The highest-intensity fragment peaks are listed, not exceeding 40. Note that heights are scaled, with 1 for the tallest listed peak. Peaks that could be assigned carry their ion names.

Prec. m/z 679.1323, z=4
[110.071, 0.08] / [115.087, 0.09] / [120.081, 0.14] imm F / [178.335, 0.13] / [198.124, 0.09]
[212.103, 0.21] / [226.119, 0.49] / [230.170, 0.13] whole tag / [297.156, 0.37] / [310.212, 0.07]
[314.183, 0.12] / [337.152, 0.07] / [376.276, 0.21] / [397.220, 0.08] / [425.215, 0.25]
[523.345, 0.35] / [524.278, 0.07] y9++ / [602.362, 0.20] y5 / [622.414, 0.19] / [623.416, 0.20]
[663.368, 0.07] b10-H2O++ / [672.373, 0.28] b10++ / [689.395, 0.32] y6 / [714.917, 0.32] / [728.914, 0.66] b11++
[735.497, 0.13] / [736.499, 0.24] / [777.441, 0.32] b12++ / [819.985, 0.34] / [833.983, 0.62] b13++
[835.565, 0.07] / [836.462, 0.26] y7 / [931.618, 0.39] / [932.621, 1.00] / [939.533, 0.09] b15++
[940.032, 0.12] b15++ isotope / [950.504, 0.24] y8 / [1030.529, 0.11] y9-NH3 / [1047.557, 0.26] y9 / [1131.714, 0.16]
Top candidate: [+229.1629]-LLEGEESRISLPLPNFSSLNLR (90%)
Elemental formula: C118[13C]4H202N31[15N]O37
Monoisotopic mass: 2712.5013 Da
Error: -0.5 ppm
Matched intensity: 41%
From protein: Vimentin (VIM, P08670)
Residues: 403-424
Organism: Homo sapiens
Measured neutral mass: 2712.500 Da
Order not shown by the fragments: L1-S10, S18-R22

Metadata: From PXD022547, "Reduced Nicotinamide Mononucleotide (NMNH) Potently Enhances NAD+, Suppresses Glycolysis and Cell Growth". The sample was sourced from Homo sapiens. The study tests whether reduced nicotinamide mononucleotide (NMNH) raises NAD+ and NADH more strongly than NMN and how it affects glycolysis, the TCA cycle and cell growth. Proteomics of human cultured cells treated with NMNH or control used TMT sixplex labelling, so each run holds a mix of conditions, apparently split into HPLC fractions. Recorded for this sample: material: cultured cells. Proteolysis: trypsin. Run on Orbitrap Fusion Lumos, fragmented with HCD.